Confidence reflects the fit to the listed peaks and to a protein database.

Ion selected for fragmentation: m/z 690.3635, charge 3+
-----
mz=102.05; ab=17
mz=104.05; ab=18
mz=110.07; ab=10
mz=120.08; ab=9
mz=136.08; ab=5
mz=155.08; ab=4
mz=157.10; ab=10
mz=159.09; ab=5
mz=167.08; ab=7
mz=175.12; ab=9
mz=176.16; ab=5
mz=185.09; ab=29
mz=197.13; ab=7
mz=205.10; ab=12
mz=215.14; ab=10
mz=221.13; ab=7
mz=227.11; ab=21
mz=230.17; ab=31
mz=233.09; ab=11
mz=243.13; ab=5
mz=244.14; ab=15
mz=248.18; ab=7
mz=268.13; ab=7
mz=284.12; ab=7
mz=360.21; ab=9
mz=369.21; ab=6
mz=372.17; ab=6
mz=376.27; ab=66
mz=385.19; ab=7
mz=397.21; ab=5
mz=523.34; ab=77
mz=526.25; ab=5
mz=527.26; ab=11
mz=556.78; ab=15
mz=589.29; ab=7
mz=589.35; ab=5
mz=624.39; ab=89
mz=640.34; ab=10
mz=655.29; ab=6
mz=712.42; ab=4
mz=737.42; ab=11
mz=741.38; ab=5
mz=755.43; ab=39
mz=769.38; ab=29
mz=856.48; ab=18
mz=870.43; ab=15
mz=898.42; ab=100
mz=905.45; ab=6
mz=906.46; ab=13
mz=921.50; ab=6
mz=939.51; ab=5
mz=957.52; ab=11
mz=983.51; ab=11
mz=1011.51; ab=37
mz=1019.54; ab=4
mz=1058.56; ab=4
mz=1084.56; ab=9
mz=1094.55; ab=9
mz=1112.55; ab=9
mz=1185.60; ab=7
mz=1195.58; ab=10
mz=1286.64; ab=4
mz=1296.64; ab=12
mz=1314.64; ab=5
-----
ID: SRPGELEELTTTMTFK[+229.1629]
Assignment confidence: 99%
Monoisotopic mass: 2068.0713 Da
Error: -1.3 ppm
Explained intensity: 83%
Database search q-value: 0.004
Protein match: FERM domain-containing protein (NEMVEDRAFT_v1g21807, A7SJJ3)
Protein positions: 225-240
Protein's organism: Nematostella vectensis
Order taken from the database: S1-R2, P3-E5
Fragment annotation:
376.27  y1
523.34  y2
624.39  y3
755.43  y4
856.48  y5
957.52  y6
1058.56  y7
244.14  b2
527.26  b5
640.34  b6
769.38  b7
385.19  b7^2
898.42  b8
1011.51  b9
1112.55  b10
556.78  b10^2
1314.64  b12
737.42  y4-H2O
369.21  y4-H2O^2
939.51  y6-H2O
227.11  b2-NH3
1094.55  b10-H2O
1195.58  b11-H2O
1296.64  b12-H2O
741.38  a7
870.43  a8
983.51  a9
1084.56  a10
155.08  internal-PG
197.13  internal-LT-H2O
205.10  internal-TM-CO
215.14  internal-LT
233.09  internal-TM
243.13  internal-EL
284.12  internal-PGE
372.17  internal-ELE
397.21  internal-PGEL
526.25  internal-PGELE
655.29  internal-PGELEE
102.05  imm. E
104.05  imm. M
120.08  imm. F
230.17  whole tag

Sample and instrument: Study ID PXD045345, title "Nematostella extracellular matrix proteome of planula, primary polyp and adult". The biological source of the sample is Nematostella vectensis. Proteins were subjected to digestion with trypsin. These spectra were measured on Q Exactive.